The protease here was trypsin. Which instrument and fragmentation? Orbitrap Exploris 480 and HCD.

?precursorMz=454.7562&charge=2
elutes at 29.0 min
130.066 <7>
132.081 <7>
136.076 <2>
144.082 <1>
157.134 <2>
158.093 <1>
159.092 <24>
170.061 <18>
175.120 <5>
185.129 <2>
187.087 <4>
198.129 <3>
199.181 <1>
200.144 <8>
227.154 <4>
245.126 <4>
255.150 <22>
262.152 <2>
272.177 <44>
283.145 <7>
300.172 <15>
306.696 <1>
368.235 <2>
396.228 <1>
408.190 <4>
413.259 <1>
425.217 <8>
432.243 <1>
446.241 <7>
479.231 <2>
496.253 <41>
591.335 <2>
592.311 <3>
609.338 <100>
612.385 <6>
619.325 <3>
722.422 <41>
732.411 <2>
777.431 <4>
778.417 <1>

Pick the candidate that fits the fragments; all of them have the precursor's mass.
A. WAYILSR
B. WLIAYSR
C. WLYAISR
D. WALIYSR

It is B, WLIAYSR. A count of matched b and y ions gives 3 for A, 8 for B, 5 for C and 4 for D.

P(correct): 0.99
Marked peaks:
136.076 imm(Y)
157.134 internal-IA-CO
158.093 y1-NH3
159.092 imm(W)
175.120 y1
185.129 internal-IA
245.126 y2-NH3
262.152 y2
272.177 a2
300.172 b2
408.190 y3-NH3
413.259 b3
425.217 y3
446.241 parent-NH3^2+
479.231 y4-NH3
496.253 y4
592.311 y5-NH3
609.338 y5
722.422 y6